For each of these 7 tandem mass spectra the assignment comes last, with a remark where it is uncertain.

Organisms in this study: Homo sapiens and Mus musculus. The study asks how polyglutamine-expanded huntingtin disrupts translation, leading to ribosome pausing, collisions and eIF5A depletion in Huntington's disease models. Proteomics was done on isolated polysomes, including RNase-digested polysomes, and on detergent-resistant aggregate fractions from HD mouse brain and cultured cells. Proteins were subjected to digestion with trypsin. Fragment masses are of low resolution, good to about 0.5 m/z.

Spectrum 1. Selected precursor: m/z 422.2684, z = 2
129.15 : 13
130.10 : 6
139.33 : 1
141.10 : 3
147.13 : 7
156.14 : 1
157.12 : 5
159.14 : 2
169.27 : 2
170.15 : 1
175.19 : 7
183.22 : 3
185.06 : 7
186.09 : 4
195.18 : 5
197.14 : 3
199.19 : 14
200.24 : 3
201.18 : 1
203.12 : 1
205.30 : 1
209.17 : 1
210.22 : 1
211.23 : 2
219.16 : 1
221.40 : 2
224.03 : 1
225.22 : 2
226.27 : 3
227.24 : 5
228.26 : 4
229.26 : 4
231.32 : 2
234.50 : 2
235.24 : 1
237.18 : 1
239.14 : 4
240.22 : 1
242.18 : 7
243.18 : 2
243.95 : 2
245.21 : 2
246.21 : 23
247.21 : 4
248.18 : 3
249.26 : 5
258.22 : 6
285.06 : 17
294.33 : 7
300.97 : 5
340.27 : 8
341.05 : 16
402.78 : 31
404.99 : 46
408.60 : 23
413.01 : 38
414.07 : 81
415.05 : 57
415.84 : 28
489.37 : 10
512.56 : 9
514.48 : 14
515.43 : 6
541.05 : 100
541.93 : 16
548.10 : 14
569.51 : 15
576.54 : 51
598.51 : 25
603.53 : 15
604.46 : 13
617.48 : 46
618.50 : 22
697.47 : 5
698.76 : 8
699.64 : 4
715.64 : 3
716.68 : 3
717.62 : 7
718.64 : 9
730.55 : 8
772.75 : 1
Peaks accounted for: y1-H2O at 129.15, y1 at 147.13, a2 at 199.19, b2 at 227.24, y2 at 246.21, precursor-H2O(2+) at 413.01, y4 at 489.37, b5 at 598.51, y5 at 617.48, y5 isotope at 618.50, b6 at 697.47, y6 at 730.55
Best match: IIKNEVK
Estimated confidence: likely, 75%
Competing matches: none found

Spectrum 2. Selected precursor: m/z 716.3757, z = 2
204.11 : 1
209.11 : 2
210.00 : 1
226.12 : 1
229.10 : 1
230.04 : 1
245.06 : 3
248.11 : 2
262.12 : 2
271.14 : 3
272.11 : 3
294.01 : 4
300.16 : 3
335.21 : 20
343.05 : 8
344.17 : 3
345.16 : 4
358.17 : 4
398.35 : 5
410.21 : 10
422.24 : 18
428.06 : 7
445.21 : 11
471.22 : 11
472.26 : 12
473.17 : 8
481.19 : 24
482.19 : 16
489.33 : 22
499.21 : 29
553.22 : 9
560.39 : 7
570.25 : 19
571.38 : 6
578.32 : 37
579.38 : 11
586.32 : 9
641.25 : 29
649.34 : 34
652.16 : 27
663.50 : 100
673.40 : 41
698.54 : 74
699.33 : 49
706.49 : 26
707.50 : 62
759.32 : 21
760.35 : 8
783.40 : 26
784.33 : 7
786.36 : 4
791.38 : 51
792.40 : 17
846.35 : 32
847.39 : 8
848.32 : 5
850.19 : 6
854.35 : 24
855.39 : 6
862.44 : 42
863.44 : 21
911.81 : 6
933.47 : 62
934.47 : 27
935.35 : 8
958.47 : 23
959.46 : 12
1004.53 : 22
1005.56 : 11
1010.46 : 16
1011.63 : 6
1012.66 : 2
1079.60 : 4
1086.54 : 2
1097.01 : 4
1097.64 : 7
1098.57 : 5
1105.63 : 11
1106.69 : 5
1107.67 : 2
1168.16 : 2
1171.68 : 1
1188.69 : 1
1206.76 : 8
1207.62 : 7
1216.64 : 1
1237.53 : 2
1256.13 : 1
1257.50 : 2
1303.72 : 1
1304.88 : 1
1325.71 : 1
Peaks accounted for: b2 at 226.12, y2 at 248.11, y3 at 335.21, b4-H2O at 410.21, y4 at 422.24, b4 at 428.06, a5 at 471.22, b5-H2O at 481.19, b5 at 499.21, y13(2+) or b6-NH3 at 553.22, y6-H2O at 560.39, b6 at 570.25, b6 isotope at 571.38, y6 at 578.32, y6 isotope at 579.38, b7 at 641.25, y7 at 649.34, precursor-H2O(2+) at 707.50, b9 at 783.40, b9 isotope at 784.33, y9 at 791.38, y9 isotope at 792.40, b10 at 854.35, b10 isotope at 855.39, y10 at 862.44, y10 isotope at 863.44, y11 at 933.47, y11 isotope at 934.47, y12 at 1004.53, y12 isotope at 1005.56, b12 at 1010.46, b12 isotope at 1011.63, b13-H2O at 1079.60, b13 at 1097.64, b13 isotope at 1098.57, y13 at 1105.63, y13 isotope at 1106.69, y14 at 1206.76, y14 isotope at 1207.62
Best match: (cam)-APTTAAAAAAGVSSTK
Estimated confidence: very likely, 90%
Competing matches: none found
Formula: C59H102N18O23
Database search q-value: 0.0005

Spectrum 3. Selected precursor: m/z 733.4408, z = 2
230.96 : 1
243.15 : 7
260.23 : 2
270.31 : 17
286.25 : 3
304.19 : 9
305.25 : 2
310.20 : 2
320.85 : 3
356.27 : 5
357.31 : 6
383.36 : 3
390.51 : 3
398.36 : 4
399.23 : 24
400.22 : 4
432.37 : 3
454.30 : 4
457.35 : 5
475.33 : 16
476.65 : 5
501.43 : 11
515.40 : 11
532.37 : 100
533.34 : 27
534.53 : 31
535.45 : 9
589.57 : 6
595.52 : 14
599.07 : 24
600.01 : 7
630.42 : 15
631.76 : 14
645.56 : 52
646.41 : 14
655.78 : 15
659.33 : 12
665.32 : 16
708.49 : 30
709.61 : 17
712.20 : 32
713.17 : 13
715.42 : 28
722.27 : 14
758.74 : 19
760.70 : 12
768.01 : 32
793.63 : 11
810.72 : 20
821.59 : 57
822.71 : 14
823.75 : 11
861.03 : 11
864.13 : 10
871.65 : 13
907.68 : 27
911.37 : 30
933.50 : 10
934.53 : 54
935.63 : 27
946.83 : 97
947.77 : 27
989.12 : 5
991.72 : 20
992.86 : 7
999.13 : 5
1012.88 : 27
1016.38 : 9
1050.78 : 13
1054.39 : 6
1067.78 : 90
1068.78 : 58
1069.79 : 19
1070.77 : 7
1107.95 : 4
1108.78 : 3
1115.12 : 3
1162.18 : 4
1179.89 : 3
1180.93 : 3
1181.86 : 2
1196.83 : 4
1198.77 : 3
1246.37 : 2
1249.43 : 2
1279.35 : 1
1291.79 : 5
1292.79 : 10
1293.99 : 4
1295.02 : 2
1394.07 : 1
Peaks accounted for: no assignments
Best match: unidentified

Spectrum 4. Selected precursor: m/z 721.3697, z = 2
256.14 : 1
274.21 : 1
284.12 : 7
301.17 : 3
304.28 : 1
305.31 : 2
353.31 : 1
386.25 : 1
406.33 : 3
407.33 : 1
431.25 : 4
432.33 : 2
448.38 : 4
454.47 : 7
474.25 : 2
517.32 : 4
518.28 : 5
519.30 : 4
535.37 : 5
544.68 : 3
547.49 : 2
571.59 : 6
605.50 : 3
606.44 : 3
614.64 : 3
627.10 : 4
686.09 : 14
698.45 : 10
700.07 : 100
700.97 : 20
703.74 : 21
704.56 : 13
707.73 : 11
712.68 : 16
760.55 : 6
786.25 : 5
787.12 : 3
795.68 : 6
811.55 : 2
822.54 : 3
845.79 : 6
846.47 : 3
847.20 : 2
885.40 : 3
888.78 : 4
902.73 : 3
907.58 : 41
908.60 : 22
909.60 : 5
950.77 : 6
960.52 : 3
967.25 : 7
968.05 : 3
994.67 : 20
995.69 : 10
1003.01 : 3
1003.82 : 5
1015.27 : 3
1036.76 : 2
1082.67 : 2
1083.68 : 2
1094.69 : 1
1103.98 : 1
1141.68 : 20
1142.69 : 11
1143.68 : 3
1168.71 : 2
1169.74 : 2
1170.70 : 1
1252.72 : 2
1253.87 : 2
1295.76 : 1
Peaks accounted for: b2-NH3 at 284.12, b2 at 301.17, y4 at 406.33, y4 isotope at 407.33, b3-NH3 at 431.25, b3-NH3 isotope at 432.33, b3 at 448.38, y9(2+) at 454.47, b4-H2O at 517.32, b4-NH3 at 518.28, b4 at 535.37, y11(2+) at 571.59, precursor-H2O(2+) at 712.68, y9 at 907.58, y9 isotope at 908.60, y10 at 994.67, y10 isotope at 995.69, y11 at 1141.68, y11 isotope at 1142.69
Best match: (carb)-KEFSPFGSITSAK
Estimated confidence: toss-up, 55%
Competing matches: K(carb)EFSPFGSITSAK [long shot, 30%]

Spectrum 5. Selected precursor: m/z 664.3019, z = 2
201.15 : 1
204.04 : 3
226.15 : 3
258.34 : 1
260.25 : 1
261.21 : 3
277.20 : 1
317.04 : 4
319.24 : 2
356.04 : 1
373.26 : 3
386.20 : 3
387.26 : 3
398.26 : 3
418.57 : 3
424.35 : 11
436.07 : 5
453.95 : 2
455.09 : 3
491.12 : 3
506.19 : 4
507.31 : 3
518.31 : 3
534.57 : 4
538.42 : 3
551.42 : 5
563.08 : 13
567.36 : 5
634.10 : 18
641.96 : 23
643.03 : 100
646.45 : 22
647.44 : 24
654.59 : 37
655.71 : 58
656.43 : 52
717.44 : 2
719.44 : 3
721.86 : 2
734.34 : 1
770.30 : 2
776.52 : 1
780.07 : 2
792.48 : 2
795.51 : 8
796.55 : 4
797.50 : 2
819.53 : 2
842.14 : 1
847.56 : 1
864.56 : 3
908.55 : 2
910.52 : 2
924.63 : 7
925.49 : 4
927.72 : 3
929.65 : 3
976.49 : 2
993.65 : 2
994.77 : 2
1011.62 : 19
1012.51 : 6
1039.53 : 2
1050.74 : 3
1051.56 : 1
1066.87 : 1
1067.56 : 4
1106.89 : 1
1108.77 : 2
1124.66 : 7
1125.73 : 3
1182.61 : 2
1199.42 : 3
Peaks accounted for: y3 at 261.21, b3-H2O at 386.20, b3-NH3 at 387.26, y4 at 424.35, y10(2+) or b9(2+) at 563.08, precursor-H2O(2+) at 655.71, y7 at 795.51, y7 isotope at 796.55, y8 at 924.63, y8 isotope at 925.49, y9-H2O at 993.65, y9 at 1011.62, y9 isotope at 1012.51, b8 at 1067.56
Best match: (carb)-C(cam)ISEDQKYGGK
Estimated confidence: very likely, 90%
Competing matches: none found
Formula: C54H86N16O21S
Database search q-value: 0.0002

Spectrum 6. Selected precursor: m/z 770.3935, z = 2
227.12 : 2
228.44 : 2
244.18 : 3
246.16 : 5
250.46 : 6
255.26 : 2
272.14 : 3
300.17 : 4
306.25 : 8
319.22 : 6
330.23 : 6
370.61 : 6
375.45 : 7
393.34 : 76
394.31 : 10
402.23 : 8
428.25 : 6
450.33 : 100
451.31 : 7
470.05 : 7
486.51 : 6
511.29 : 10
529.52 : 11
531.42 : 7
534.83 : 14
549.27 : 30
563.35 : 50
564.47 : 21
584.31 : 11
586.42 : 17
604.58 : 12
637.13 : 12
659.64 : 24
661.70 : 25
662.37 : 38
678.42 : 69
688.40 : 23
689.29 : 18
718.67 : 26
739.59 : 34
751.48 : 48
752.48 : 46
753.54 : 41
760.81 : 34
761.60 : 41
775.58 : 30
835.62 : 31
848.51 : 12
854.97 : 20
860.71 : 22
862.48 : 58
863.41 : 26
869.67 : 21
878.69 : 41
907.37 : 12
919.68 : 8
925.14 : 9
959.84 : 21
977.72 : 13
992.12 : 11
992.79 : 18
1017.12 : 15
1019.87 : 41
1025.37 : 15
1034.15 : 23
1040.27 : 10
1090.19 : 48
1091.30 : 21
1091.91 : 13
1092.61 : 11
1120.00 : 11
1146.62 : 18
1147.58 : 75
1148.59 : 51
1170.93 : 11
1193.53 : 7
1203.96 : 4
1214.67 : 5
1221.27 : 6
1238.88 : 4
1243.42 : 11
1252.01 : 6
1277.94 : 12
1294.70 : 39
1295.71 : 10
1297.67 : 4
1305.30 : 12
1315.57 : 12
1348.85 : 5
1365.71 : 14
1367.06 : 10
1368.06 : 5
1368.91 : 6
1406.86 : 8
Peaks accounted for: y2 at 246.16, b2 at 319.22, y3 at 393.34, y3 isotope at 394.31, b3-H2O at 402.23, y4 at 450.33, y4 isotope at 451.31, b4-H2O at 531.42, b4 at 549.27, y5 at 563.35, y5 isotope at 564.47, b5 at 662.37, y6 at 678.42, precursor-H2O(2+) at 761.60, b6 at 775.58, b7 at 862.48, b7 isotope at 863.41, y8 at 878.69, b10 at 1147.58, b10 isotope at 1148.59, b11 at 1294.70, b11 isotope at 1295.71, b12-NH3 at 1348.85, b12 at 1365.71, y12 at 1368.91
Best match: (carb)-QFTELLSDIGFAR
Estimated confidence: very likely, 90%
Competing matches: none found
Formula: C69H106N18O22
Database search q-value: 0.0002

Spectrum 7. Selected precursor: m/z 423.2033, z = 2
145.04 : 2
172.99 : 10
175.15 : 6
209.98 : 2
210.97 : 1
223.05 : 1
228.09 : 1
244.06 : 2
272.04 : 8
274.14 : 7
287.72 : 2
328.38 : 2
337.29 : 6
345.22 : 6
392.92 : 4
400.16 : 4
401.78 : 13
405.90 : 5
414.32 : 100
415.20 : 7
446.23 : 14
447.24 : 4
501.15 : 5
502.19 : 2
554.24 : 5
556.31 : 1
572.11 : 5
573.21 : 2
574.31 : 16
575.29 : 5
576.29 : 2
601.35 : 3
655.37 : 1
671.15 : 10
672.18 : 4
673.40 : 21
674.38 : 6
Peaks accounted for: y2 at 175.15, y3 at 272.04, b3 at 274.14, b4 at 345.22, y5 at 400.16, precursor-H2O(2+) at 414.32, b5 at 446.23, b5 isotope at 447.24, y6 at 501.15, y6 isotope at 502.19, y7-H2O at 554.24, b7 at 574.31, b7 isotope at 575.29, b8 at 671.15, b8 isotope at 672.18
Best match: TDGATGAPGV
Estimated confidence: near certain, 99%
Competing matches: none found
Formula: C34H56N10O15
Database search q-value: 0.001